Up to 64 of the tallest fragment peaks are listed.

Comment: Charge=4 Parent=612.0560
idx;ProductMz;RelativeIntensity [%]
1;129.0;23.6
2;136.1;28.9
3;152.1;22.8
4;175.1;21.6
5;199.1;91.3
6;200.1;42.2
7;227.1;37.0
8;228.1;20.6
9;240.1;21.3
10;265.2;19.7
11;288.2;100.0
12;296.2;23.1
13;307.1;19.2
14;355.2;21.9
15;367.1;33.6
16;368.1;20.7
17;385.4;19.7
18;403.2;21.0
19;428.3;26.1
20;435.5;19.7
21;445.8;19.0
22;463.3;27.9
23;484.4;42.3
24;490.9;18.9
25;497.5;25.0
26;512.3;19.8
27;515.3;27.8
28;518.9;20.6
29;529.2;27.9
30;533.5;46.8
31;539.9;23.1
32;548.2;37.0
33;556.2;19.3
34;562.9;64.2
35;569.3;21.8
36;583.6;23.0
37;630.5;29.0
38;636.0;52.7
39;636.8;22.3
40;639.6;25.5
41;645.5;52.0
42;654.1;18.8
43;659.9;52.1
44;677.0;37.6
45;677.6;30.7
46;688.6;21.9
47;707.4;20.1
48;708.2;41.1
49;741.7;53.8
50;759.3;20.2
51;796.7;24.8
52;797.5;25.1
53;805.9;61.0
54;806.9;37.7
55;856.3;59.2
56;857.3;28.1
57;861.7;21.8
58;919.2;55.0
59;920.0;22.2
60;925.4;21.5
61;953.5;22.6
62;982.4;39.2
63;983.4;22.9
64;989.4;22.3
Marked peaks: no assignments
Best match: none found

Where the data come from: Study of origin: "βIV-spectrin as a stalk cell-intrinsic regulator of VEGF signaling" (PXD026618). The material is from Mus musculus. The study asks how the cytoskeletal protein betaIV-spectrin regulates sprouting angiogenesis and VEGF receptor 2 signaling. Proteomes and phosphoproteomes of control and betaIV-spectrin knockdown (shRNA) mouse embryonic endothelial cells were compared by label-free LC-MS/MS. Recorded for this sample: material: endothelial cells; extract: phosphopeptide enrichment, TiO2. Acquisition instrument: Orbitrap Fusion Lumos. Expect fragment mass errors of up to 0.5 m/z.